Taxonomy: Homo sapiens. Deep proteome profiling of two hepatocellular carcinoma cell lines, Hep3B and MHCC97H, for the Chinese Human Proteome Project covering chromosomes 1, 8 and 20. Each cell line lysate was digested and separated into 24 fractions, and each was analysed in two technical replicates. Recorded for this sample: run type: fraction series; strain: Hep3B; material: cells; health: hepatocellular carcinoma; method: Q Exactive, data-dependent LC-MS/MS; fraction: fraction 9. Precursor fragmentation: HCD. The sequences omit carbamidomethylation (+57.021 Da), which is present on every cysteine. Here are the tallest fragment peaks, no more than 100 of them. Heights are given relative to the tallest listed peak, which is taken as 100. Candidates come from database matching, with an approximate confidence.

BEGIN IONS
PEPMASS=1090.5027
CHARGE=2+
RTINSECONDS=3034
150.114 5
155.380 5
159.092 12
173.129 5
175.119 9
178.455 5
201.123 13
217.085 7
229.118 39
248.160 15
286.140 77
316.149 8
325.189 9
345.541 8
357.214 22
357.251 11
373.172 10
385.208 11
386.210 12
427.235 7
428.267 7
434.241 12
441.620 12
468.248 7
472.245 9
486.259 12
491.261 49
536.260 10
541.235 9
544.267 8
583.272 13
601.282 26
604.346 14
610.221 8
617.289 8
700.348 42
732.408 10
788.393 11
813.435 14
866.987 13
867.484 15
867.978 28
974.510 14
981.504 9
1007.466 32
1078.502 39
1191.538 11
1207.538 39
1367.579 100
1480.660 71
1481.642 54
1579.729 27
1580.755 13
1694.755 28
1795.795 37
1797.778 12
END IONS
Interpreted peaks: y2 (248.160) | y3 (434.241) | y4 (491.261) | y5 (604.346) | y6 (732.408) | y8 (1007.466) | y9 (1078.502) | y10 (1207.538) | y11 (1367.579) | y12 (1480.660) | y13 (1579.729) | y14 (1694.755) | y15 (1795.795) | b2 (229.118) | b3 (286.140) | b4 (385.208) | b5 (486.259) | b6 (601.282) | b7 (700.348) | b8 (813.435) | b5-H2O (468.248) | b6-H2O (583.272) | a2 (201.123) | a4 (357.214) | internal-VTD (316.149) | internal-GVTD (373.172) | imm W (159.092)
Top hit: DLGVTDVLCEACDQLGWTK (prob. 0.99)
Modified residues: only the fixed ones; Molecular formula: C92H146N24O33S2; Calculated mass: 2178.9926 Da; Mass error: -0.8 ppm; Intensity explained: 70%; Taxon: Homo sapiens